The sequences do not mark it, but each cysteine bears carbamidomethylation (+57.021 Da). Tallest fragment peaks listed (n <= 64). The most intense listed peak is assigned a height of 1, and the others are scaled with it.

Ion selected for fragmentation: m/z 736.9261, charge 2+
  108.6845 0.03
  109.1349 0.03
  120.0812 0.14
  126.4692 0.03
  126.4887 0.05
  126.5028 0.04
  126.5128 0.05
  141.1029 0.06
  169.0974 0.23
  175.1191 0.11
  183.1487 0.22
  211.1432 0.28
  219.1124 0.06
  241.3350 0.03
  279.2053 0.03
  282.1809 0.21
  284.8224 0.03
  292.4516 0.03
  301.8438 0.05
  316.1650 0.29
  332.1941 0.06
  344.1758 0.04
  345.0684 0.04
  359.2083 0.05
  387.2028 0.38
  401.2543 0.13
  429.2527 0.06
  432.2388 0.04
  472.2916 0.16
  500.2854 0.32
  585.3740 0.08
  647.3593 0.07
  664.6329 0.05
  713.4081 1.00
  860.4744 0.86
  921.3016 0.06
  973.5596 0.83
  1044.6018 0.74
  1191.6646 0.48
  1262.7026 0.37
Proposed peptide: LPAFALFPLAAWR
Confidence in the match: very strong
Chemical formula: C75H109N17O14
Calculated mass: 1471.8340 Da
Intensity explained: 90%
Bonds covered: 8 of 12
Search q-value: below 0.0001
Neutral mass: 1471.838 Da
Order not shown by the fragments: L1-P2, P8-A10, A11-W12
Peaks accounted for:
120.0812,imm F
141.1029,int. PA-CO
169.0974,int. PA
175.1191,y1
183.1487,a2
211.1432,b2
219.1124,int. AF
282.1809,b3
316.1650,int. PAF
332.1941,int. FAL
344.1758,y2-NH3
387.2028,int. PAFA
401.2543,a4
429.2527,b4
432.2388,y3
472.2916,a5
500.2854,b5
713.4081,y6
860.4744,y7
973.5596,y8
1044.6018,y9
1191.6646,y10
1262.7026,y11

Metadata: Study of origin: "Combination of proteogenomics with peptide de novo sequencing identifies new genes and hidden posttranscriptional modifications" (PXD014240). The sample was sourced from Sordaria macrospora. Experimental condition: strain: R19027 (wild type); genotype: wild type; genome: PRJNA391581; material: mycelium; time: 7 days; medium: BMM liquid medium; method: trypsin digestion, pH 8. Digestion was done with trypsin.